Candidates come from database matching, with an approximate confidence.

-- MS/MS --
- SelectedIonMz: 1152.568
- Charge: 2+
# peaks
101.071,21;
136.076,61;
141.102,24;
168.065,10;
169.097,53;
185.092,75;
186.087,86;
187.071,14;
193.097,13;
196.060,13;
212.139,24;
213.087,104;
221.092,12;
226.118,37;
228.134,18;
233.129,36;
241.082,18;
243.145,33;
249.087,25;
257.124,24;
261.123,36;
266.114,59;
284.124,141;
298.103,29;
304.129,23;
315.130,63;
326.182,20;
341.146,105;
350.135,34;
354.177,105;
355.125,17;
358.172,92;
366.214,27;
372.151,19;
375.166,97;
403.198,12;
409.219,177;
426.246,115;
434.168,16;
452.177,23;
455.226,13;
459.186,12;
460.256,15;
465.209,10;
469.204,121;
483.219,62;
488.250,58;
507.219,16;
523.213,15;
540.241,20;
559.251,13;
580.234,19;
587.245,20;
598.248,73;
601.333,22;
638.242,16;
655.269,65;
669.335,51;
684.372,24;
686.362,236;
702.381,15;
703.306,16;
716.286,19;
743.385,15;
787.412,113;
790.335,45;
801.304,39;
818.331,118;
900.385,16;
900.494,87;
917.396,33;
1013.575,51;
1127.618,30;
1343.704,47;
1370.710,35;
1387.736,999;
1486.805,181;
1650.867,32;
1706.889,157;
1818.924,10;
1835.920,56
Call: DPAGQEGYVPYNILTPYPGPR [99%]
Molecular formula: C106H154N26O32; Theoretical neutral mass: 2303.1222 Da; Intensity explained: 87%; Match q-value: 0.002; Source protein: Epidermal growth factor receptor kinase substrate 8-like protein 1 (EPS8L1, Q8TE68); Position in protein: 519-539; Organism: Homo sapiens; Stretches of unproven order: D1-P2, P10-Y11, P16-Y17, P18-R21
Fragment ions:
y4+: 426.246
y6+: 686.362
y7+: 787.412
y8+: 900.494
y9+: 1013.575
y10+: 1127.618
y12+: 1387.736
y13+: 1486.805
y15+: 1706.889
y16+: 1835.920
b2+: 213.087
b3+: 284.124
b4+: 341.146
b5+: 469.204
b6+: 598.248
b7+: 655.269
b8+: 818.331
b9+: 917.396
y4-NH3+: 409.219
y6-NH3+: 669.335
y12-NH3+: 1370.710
b3-H2O+: 266.114
b5-NH3+: 452.177
b6-H2O+: 580.234
b7-NH3+: 638.242
b8-NH3+: 801.304
a2+: 185.092
a8+: 790.335
PA-CO internal: 141.102
PA internal: 169.097
GQ internal: 186.087
EG internal: 187.071
GY-CO internal: 193.097
GY internal: 221.092
PAG internal: 226.118
NI internal: 228.134
PY-CO internal: 233.129
AGQ internal: 257.124
PY internal: 261.123
GQE internal: 315.130
EGY internal: 350.135
PAGQ internal: 354.177
GQEG internal: 372.151
PYN internal: 375.166
PAGQE internal: 483.219
PYNI internal: 488.250
PAGQEG internal: 540.241
PYNIL internal: 601.333
PYNILT internal: 702.381
imm. Q: 101.071
imm. Y: 136.076

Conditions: The sample was prepared from Homo sapiens. Conditions of this sample: material: esophageal biopsy; multiplexed: Barrett's esophagus, paired adjacent normal and non-Barrett's control biopsies. Proteins were cut into peptides with trypsin. Run on Q Exactive HF-X. The peak lists were processed by MaxQuant, which moves fragments of known charge to their 1+ m/z.